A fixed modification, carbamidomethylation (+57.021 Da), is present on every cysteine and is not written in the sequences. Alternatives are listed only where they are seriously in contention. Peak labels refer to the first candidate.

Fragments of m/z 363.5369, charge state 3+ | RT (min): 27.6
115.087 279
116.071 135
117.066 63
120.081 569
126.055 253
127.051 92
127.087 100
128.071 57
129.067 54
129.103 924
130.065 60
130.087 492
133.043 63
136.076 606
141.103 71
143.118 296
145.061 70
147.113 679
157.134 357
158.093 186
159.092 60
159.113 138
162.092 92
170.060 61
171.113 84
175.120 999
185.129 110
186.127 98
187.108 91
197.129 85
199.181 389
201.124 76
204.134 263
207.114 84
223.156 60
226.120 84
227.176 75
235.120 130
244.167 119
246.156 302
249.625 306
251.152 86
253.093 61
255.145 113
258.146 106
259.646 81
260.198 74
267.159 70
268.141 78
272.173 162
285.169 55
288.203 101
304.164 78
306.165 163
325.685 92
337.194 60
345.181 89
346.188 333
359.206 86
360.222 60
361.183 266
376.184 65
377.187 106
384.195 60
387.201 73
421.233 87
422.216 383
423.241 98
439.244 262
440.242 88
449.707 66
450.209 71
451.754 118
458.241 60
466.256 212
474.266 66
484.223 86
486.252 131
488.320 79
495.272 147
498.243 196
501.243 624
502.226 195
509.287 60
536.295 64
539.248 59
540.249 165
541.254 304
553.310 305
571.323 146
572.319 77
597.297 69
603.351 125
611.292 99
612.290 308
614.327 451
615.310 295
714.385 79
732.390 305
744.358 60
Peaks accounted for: 129.103 y1-18; 147.113 y1; 130.087 y1-17; 422.216 b8^2; 732.390 y6; 495.272 y9^2; 159.113 a2; 486.252 b5; 603.351 y5; 451.754 y8^2; 423.241 y7^2; 187.108 b2; 226.120 b3-18; 714.385 y6-18; 488.320 y4; 360.222 y3
Peptide call: VSGLEDKNVK (99%)
Modified residues: none | Molecular formula: C46H81N13O17 | Monoisotopic mass: 1087.5873 Da | Error: +1.4 ppm | Matched intensity: 22% | Backbone bonds with an ion: 9 of 9 | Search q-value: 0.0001 | Observed mass: 1087.589 Da

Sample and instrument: This one is from Bombyx mori. Proteins were subjected to digestion with trypsin. For these measurements the instrument was Orbitrap Exploris 480 and fragmentation was done by HCD.